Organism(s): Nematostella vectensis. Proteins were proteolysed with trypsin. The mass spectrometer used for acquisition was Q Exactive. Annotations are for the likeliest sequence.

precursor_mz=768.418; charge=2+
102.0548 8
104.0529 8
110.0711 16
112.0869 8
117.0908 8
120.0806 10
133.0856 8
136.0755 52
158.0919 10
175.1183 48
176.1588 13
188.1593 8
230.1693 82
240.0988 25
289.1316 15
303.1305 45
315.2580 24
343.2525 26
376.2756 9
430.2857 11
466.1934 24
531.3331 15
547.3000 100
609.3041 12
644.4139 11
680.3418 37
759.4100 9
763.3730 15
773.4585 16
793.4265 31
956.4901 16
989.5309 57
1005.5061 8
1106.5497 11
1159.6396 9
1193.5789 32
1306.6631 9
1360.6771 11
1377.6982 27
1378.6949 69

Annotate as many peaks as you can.
175.1183 (y1+) | 547.3000 (y5+) | 763.3730 (y7+) | 1005.5061 (y9+) | 1106.5497 (y10+) | 1193.5789 (y11+) | 343.2525 (b1+) | 430.2857 (b2+) | 531.3331 (b3+) | 644.4139 (b4+) | 773.4585 (b5+) | 989.5309 (b7+) | 1159.6396 (b9+) | 158.0919 (y1-NH3+) | 289.1316 (y2-NH3+) | 315.2580 (a1+) | 759.4100 (precursor-H2O++) | 102.0548 (imm(E)) | 104.0529 (imm(M)) | 112.0869 (imm(R-NH3)) | 230.1693 (tag ion)

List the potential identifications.
[TMT6plex]-LSTLETDLGAMR (near certain)

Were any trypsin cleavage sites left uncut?
Zero missed sites.